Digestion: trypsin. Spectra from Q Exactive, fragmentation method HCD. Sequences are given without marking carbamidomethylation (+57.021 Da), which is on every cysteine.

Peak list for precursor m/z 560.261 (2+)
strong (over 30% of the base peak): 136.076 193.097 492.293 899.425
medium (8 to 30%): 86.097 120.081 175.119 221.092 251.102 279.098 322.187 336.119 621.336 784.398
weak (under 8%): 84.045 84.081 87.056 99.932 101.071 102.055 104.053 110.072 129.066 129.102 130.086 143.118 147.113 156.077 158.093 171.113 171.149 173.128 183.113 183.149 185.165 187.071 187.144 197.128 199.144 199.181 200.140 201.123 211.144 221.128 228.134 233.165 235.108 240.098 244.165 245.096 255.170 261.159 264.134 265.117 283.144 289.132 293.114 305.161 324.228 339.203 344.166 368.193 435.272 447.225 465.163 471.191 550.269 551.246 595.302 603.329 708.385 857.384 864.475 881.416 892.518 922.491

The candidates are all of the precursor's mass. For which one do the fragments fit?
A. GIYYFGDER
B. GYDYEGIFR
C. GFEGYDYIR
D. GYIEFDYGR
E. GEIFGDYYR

B; GYDYEGIFR. Counting the matched b and y ions gives 2 for A, 9 for B, 1 for C, 3 for D and 3 for E.

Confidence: very high, 99%
Peak identities: 175.119 is y1, 322.187 is y2, 435.272 is y3, 492.293 is y4, 621.336 is y5, 784.398 is y6, 899.425 is y7, 221.092 is b2, 336.119 is b3, 158.093 is y1-NH3, 305.161 is y2-NH3, 603.329 is y5-H2O, 881.416 is y7-H2O, 193.097 is a2, 143.118 is internal-GI-CO, 171.113 is internal-GI, 187.071 is internal-EG, 233.165 is internal-IF-CO, 251.102 is internal-YD-CO, 261.159 is internal-IF, 265.117 is internal-YE-CO, 279.098 is internal-YD, 293.114 is internal-YE, 447.225 is internal-EGIF, 465.163 is internal-DYEG, 84.045 is immonium E-H2O, 86.097 is immonium L/I, 102.055 is immonium E, 120.081 is immonium F, 136.076 is immonium Y